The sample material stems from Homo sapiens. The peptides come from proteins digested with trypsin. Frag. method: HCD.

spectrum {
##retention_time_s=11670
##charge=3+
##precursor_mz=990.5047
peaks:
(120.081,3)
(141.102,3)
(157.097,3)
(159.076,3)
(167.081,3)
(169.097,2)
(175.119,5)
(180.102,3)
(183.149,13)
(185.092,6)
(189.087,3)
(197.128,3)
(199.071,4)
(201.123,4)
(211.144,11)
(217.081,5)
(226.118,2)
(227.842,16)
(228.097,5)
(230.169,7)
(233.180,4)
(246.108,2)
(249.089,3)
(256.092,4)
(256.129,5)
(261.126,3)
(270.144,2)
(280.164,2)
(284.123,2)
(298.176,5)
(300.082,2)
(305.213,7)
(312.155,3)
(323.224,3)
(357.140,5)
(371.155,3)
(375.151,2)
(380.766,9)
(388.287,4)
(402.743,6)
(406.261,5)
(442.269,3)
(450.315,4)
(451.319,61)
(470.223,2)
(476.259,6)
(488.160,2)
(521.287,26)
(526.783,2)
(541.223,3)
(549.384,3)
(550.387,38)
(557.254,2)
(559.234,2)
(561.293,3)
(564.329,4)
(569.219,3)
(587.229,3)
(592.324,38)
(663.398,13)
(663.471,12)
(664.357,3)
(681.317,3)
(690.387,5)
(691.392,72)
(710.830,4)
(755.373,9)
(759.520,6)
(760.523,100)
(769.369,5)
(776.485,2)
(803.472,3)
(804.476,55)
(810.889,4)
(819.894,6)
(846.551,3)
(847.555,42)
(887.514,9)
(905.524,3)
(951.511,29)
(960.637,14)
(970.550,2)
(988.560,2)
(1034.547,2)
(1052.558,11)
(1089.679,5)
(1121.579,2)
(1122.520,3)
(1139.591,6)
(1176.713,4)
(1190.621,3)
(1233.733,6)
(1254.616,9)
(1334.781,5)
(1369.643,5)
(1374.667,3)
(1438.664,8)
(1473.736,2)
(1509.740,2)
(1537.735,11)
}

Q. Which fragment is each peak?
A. 157.10: int(SP-CO) | 159.08: int(TG) | 167.08: int(SP-H2O) | 183.15: int(PL-CO) | 185.09: int(SP) | 189.09: int(TS) | 199.07: int(SE-H2O) | 201.12: int(VT) | 211.14: int(PL) | 217.08: int(SE) | 228.10: int(TGS-H2O) | 246.11: int(TGS) | 249.09: int(M(ox)T) | 261.13: int(LM(ox)) | 280.16: int(LSP-H2O) | 298.18: int(LSP) | 305.21: whole tag | 375.15: int(TGSE) | 380.77: y4 2+ | 406.26: b1 | 451.32: y1 | 521.29: b2 | 550.39: y2 | 564.33: a3 | 592.32: b3 | 663.40: a4 | 663.47: y3 | 691.39: b4 | 760.52: y4 | 776.49: a5 | 804.48: b5 | 847.56: y5 | 887.51: b6-CH4SO | 951.51: b6 | 960.64: y6 | 988.56: b7-CH4SO | 1034.55: b7-H2O | 1052.56: b7 | 1089.68: y7 | 1121.58: b8-H2O | 1139.59: b8 | 1176.71: y8 | 1190.62: b9-CH4SO | 1233.73: y9 | 1254.62: b9 | 1334.78: y10 | 1369.64: b10 | 1438.66: b11-H3PO4 | 1537.74: b12-H3PO4

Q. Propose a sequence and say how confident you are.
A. (tmtpro)-TDAVLM(ox)TSDDS(ph)VTGSELSPLVK(tmtpro)
P(correct): 99%

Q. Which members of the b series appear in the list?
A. b1, b2, b3, b4, b5, b6, b7, b8, b9 and b10.

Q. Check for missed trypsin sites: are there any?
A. It has none.

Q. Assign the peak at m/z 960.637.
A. At m/z 960.637 the ion is y6, which denotes the last 6 residues (LSPLVK), charge 1+.